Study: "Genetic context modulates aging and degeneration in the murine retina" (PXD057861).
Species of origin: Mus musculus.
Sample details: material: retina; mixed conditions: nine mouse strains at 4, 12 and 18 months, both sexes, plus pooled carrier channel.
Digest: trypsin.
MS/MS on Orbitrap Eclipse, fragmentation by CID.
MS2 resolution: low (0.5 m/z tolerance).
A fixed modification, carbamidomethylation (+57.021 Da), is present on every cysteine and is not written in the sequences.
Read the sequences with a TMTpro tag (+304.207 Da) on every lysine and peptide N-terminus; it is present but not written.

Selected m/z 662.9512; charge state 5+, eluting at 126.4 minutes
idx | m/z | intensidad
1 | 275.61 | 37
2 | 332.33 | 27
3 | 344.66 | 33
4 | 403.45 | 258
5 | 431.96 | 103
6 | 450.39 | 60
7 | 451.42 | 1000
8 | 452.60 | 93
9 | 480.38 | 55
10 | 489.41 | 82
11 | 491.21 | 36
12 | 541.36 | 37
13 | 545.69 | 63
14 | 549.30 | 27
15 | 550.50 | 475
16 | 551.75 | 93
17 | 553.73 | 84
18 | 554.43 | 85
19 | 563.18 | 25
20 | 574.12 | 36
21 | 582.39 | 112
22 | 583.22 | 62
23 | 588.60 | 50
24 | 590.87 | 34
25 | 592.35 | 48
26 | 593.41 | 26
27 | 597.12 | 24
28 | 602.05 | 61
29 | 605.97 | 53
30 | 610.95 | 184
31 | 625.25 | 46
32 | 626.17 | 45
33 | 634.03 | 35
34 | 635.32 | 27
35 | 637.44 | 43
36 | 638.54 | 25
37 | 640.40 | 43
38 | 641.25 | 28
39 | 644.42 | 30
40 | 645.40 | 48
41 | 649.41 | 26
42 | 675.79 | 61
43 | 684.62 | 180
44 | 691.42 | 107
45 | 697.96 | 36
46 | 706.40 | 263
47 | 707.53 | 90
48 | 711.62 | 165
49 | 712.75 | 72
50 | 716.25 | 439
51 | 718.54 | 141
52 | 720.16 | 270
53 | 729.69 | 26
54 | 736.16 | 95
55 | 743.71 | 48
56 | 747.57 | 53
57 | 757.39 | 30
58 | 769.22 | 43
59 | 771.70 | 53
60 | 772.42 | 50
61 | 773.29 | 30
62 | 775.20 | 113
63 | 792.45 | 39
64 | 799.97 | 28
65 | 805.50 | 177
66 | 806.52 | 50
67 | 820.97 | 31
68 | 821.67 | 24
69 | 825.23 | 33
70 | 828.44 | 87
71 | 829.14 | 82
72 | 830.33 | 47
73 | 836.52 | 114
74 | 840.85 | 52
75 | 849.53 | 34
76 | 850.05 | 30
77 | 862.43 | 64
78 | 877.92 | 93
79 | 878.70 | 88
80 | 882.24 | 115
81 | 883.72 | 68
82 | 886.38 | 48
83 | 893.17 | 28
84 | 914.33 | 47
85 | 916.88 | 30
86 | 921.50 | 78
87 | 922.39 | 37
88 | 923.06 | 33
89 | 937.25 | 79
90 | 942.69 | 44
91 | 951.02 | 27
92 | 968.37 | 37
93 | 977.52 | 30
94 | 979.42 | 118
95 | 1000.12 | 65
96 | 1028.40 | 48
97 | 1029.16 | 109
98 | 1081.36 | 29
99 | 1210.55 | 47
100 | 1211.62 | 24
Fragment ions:
mz,ion
451.42,y1 +K
550.50,y2 +V
792.45,y4 +EL
718.54,y10^2+
775.20,y11^2+ +L
491.21,b2 +DA
592.35,b3 +T
706.40,b4 +N
805.50,b5 +V
403.45,b5^2+
862.43,b6 +G
431.96,b6^2+
977.52,b7 +D
582.39,b9^2+ +EG
610.95,b10^2+ +G
684.62,b11^2+ +F
720.16,b12^2+ +A
882.24,b15^2+ +PNI
553.73,y7^2+ or b8^2+
452.60,y1 isotope
707.53,b4 isotope
806.52,b5 isotope
Likeliest peptide: DATNVGDEGGFAPNILENSEALELVK
Match confidence: confident, 99%
Mods: only the fixed ones; Molecular formula: C132[13C]14H234N32[15N]4O50; Error: -0.9 ppm; Explained intensity: 47%; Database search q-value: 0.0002; Neutral mass: 3309.720 Da